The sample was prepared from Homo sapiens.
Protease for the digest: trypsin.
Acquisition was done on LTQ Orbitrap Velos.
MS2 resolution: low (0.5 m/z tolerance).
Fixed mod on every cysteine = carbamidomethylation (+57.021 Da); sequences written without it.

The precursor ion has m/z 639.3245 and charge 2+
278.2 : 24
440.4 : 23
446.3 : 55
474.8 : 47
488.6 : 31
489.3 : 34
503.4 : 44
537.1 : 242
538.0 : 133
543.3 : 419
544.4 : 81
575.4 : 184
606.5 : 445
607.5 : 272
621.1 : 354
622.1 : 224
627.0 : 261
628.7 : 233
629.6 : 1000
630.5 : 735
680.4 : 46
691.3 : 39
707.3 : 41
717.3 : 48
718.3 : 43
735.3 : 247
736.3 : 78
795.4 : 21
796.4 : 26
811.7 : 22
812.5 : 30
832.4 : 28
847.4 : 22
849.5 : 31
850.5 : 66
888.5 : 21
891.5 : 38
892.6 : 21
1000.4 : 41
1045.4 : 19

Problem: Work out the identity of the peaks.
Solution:
y5: 543.3
b9: 735.3
y5 isotope: 544.4
b9 isotope: 736.3
y4: 446.3
b9-H2O: 717.3
y9²⁺: 474.8
y6: 680.4
y10²⁺: 503.4
b12: 1000.4
a9: 707.3
y8: 891.5
b10: 832.4
y2: 278.2
y8 isotope: 892.6

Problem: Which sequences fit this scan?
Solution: GGGTGGPNHPPAPR(+6) [firm, 99%]

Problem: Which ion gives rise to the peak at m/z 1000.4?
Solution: The ion at m/z 1000.4 is b12, corresponding to the first 12 residues (GGGTGGPNHPPA), charge 1+.

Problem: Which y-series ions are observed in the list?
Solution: y2, y4, y5, y6, y8, y9 and y10.

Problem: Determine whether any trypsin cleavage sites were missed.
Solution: No.

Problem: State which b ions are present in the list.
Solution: b9, b10 and b12.